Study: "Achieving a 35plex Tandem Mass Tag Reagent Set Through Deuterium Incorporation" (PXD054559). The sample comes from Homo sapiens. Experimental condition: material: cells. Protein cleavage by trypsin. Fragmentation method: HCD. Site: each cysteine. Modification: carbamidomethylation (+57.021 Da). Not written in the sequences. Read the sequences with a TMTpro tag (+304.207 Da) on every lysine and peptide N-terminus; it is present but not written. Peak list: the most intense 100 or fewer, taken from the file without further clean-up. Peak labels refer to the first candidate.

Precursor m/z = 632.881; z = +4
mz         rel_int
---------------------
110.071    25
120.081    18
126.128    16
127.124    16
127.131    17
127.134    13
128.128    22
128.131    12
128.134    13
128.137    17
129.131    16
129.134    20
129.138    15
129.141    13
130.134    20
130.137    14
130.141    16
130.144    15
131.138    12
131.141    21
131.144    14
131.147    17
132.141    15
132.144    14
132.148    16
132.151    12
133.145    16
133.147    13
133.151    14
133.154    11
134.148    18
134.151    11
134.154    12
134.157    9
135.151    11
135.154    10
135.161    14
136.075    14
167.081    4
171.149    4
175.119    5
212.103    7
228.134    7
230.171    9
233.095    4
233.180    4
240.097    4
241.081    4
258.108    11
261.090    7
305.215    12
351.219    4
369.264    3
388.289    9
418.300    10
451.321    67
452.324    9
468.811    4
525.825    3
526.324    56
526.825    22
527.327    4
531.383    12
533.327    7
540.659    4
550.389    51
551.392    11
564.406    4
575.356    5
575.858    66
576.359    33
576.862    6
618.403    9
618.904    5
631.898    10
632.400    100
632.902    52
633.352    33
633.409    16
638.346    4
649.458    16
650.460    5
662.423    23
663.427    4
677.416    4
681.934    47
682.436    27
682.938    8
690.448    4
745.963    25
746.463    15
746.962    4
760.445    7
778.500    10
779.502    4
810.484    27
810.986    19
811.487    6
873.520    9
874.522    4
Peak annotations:
  451.321 y1 +K
  550.389 y2 +V
  649.458 y3 +V
  778.500 y4 +E
  369.264 b1++ +K
  468.811 b3++ +AQ
  526.324 b4++ +D
  575.858 b5++ +V
  681.934 b7++ +LV
  745.963 b8++ +Q
  810.484 b9++ +E
  228.134 VQ internal
  233.095 EM-CO internal
  240.097 QE-H2O internal
  258.108 QE internal
  261.090 EM internal
  305.215 whole tag
  126.128 reporter ion
  127.124 reporter ion
  127.131 reporter ion
  127.134 reporter ion
  128.128 reporter ion
  128.131 reporter ion
  128.134 reporter ion
  128.137 reporter ion
  129.131 reporter ion
  129.134 reporter ion
  129.138 reporter ion
  129.141 reporter ion
  130.134 reporter ion
  130.137 reporter ion
  130.141 reporter ion
  130.144 reporter ion
  131.138 reporter ion
  131.141 reporter ion
  131.144 reporter ion
  131.147 reporter ion
  132.141 reporter ion
  132.144 reporter ion
  132.148 reporter ion
  132.151 reporter ion
  133.145 reporter ion
  133.147 reporter ion
  133.151 reporter ion
  133.154 reporter ion
  134.148 reporter ion
  134.151 reporter ion
  134.154 reporter ion
  134.157 reporter ion
  135.151 reporter ion
  135.154 reporter ion
  135.161 reporter ion
  452.324 y1 M+1
  526.825 b4++ M+1
  527.327 b4++ M+2
  551.392 y2 M+1
  576.359 b5++ M+1
  576.862 b5++ M+2
  650.460 y3 M+1
  682.436 b7++ M+1
  682.938 b7++ M+2
  746.463 b8++ M+1
  746.962 b8++ M+2
  779.502 y4 M+1
  810.986 b9++ M+1
  811.487 b9++ M+2
Best candidate: KAQDVLVQEMEVVK
ID confidence: almost certain, 99%
Other candidates: nothing close
Formula: C94[13C]21H197N21[15N]6O32S
Matched intensity: 72%
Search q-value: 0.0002